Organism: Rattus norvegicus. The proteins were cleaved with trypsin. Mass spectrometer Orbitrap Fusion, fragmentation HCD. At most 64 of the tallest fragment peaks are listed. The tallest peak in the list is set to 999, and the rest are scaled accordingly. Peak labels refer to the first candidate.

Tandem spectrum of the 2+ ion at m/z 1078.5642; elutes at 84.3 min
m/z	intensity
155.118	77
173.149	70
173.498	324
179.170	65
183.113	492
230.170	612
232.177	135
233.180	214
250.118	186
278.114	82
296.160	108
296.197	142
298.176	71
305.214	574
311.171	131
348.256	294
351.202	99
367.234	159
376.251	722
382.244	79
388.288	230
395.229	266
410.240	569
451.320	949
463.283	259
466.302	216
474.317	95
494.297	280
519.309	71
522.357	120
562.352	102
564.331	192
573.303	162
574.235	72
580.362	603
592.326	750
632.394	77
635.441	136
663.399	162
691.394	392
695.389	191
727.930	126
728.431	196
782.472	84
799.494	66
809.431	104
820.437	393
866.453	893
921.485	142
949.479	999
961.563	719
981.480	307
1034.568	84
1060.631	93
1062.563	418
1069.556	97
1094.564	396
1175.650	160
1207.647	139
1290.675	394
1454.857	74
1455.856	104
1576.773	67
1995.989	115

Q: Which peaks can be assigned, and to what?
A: {"451.32": "y1 +K[TMTpro]", "580.36": "y2 +E", "695.39": "y3 +D", "809.43": "y4 +N", "866.45": "y5 +G", "981.48": "y6 +D", "1094.56": "y7 +L", "1207.65": "y8 +I", "376.25": "b1 +[TMTpro]-A", "463.28": "b2 +S", "592.33": "b3 +E", "691.39": "b4 +V", "820.44": "b5 +E", "949.48": "b6 +E", "1062.56": "b7 +I", "1175.65": "b8 +L", "1290.68": "b9 +D", "1576.77": "b12 +GND", "562.35": "y2-H2O", "348.26": "a1", "564.33": "a3", "663.40": "a4", "921.49": "a6", "1034.57": "a7", "1069.56": "p-H2O++", "305.21": "tag ion"}

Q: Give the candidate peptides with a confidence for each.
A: [TMTpro]-ASEVEEILDGNDEK[TMTpro]
P(correct): 99%
Other candidates: none

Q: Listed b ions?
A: b1, b2, b3, b4, b5, b6, b7, b8, b9 and b12.